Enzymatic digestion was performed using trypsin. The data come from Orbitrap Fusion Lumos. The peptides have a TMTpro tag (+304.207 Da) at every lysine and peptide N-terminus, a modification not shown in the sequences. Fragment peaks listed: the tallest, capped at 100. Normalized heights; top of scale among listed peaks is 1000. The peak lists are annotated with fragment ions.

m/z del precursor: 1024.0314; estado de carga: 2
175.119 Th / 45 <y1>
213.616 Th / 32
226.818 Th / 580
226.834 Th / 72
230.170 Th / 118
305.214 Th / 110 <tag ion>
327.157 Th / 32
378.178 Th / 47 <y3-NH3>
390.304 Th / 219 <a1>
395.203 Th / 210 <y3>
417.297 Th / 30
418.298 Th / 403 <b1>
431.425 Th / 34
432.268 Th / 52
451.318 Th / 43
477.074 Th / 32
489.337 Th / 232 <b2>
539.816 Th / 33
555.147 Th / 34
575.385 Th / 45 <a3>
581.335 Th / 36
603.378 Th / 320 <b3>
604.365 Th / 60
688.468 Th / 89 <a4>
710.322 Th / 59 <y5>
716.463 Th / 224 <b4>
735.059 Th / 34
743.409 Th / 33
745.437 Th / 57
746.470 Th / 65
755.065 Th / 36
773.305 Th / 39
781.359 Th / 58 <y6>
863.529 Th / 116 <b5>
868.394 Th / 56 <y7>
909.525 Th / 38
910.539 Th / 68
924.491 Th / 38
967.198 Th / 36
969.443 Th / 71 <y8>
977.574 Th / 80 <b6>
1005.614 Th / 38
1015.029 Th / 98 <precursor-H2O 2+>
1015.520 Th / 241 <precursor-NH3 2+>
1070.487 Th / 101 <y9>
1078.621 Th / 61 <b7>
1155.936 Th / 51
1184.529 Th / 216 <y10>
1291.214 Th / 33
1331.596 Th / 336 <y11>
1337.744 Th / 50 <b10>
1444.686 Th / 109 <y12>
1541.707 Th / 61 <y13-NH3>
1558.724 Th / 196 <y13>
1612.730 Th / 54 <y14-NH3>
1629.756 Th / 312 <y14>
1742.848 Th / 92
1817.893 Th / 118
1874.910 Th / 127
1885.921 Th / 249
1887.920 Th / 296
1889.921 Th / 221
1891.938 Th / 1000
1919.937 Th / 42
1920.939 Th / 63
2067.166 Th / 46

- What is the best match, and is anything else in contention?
  LANIFNTTSAWEYGR 0.99